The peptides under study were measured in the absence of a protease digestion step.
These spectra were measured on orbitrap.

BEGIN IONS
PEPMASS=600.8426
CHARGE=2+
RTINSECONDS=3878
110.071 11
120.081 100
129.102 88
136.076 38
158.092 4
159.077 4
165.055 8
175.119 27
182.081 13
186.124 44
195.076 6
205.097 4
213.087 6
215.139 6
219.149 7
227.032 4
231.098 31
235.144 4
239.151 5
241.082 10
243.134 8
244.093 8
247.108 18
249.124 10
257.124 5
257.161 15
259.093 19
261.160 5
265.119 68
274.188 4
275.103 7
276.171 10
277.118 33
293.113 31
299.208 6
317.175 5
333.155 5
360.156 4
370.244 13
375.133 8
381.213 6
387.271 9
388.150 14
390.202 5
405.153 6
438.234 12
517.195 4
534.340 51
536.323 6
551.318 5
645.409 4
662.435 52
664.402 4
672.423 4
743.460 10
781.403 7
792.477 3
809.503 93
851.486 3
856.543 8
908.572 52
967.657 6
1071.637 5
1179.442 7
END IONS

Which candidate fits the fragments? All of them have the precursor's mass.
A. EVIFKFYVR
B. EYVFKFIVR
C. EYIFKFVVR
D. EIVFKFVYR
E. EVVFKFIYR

B.

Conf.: 0.99
Assignments:
- y(1), 175.119
- y(2), 274.188
- y(3), 387.271
- y(4), 534.340
- y(5), 662.435
- y(6), 809.503
- y(7), 908.572
- y(8), 1071.637
- y(8)++, 536.323
- b(2), 293.113
- y(1)-NH3, 158.092
- y(2)-NH3, 257.161
- y(3)-NH3, 370.244
- y(5)-NH3, 645.409
- y(6)-NH3, 792.477
- b(2)-H2O, 275.103
- a(2), 265.119
- internal-FI, 261.160
- internal-FK, 276.171
- immonium F, 120.081
- immonium Y, 136.076
Another precursor seems to contribute: EEFELLGKAY, charge 2, m/z 599.80; its peaks: y(1) 182.081, b(2) 259.093, y(3) 381.213, y(4) 438.234, y(5) 551.318, y(6) 664.402